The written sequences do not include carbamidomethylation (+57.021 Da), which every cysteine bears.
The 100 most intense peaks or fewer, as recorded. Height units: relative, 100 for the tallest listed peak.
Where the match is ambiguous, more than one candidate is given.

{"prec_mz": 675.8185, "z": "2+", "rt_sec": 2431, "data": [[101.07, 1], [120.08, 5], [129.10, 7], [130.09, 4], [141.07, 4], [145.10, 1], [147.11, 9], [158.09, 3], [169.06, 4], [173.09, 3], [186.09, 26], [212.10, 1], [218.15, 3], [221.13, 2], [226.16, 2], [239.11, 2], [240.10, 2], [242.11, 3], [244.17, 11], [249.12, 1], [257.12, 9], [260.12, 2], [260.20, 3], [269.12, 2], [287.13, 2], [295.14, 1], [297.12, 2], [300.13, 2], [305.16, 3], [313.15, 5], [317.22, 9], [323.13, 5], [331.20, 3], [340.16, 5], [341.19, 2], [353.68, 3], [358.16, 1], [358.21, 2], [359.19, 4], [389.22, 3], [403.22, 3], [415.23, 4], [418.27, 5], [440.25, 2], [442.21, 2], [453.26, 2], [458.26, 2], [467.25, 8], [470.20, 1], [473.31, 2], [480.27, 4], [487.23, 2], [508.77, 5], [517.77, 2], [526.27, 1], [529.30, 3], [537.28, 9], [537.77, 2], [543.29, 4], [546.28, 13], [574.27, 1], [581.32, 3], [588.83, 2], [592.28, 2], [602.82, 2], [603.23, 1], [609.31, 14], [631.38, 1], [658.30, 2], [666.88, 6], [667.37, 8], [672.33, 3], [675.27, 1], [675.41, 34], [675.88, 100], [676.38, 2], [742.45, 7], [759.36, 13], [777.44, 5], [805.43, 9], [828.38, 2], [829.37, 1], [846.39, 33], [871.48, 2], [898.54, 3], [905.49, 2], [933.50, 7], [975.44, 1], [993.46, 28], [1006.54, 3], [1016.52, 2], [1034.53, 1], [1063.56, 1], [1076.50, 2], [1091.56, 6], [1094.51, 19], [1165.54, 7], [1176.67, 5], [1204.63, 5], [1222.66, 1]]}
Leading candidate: ANATFSSEQGNPK
Reliability: 99%
Theoretical neutral mass: 1349.6212 Da
Error: +1.0 ppm
Bonds covered: 11 of 12
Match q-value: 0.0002
Protein match: Uncharacterized mitochondrial membrane protein FMP10 (FMP10, P40098)
Protein positions: 229-241
Protein's organism: Saccharomyces cerevisiae
Residues the ladder does not order: A1-N2
Annotation: 846.39 is y8; 993.46 is y9; 186.09 is b2; 1094.51 is y10; 759.36 is y7; 244.17 is y2; 257.12 is b3; 147.11 is y1; 129.10 is y1-H2O; 1165.54 is y11; 120.08 is immonium F; 340.16 is b4-H2O; 169.06 is b2-NH3; 415.23 is y4; 130.09 is y1-NH3; 543.29 is y5; 672.33 is y6; 158.09 is a2; 173.09 is internal AT; 221.13 is internal TF-CO; 269.12 is internal GNP; 226.16 is y2-H2O; 287.13 is internal NAT; 487.23 is b5-H2O; 240.10 is b3-NH3; 358.21 is y3; 341.19 is y3-NH3; 1076.50 is y10-H2O; 239.11 is b3-H2O; 828.38 is y8-H2O; 300.13 is internal QGN; 212.10 is internal NP; 526.27 is y5-NH3; 101.07 is immonium Q; 829.37 is y8-NH3; 975.44 is y9-H2O; 145.10 is internal AT-CO; 249.12 is internal TF
Probably mixed in: RSVHEPVQTGLK [z=2] - 260.20 is y2; 317.22 is y3; 418.27 is y4; 480.27 is b4; 609.31 is b5; 805.43 is b7; 1091.56 is b10

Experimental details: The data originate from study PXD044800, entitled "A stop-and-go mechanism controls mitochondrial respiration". The analysed material came from Saccharomyces cerevisiae. The sample was digested using trypsin. Spectrometer: Orbitrap Exploris 480.